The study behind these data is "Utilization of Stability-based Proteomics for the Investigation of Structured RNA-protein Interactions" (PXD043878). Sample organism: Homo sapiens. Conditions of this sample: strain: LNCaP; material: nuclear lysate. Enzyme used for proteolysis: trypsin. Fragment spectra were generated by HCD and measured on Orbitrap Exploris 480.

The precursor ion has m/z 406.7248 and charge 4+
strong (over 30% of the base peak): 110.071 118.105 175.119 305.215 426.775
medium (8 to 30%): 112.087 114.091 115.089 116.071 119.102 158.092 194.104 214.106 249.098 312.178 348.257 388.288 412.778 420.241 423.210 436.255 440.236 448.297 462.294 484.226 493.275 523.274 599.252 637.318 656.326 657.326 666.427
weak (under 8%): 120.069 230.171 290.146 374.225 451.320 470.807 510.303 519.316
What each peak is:
110.07	imm(H)
112.09	imm(R-NH3)
158.09	y1-NH3
175.12	y1
305.22	intact tag
312.18	y2
420.24	b1
423.21	y3-NH3
426.78	b2^2
440.24	y3
462.29	b3^2
519.32	b4^2
523.27	y4-CH4SO
637.32	y5-CH4SO
Match: (tmtpro)-DK(tmtpro)ANM(ox)QHR [firm, 99%]
Chemical formula: C55[13C]14H116N18[15N]4O20S; Monoisotopic mass: 1622.8808 Da; Explained intensity: 55%; Backbone bonds with an ion: 7 of 7; Order taken from the database: none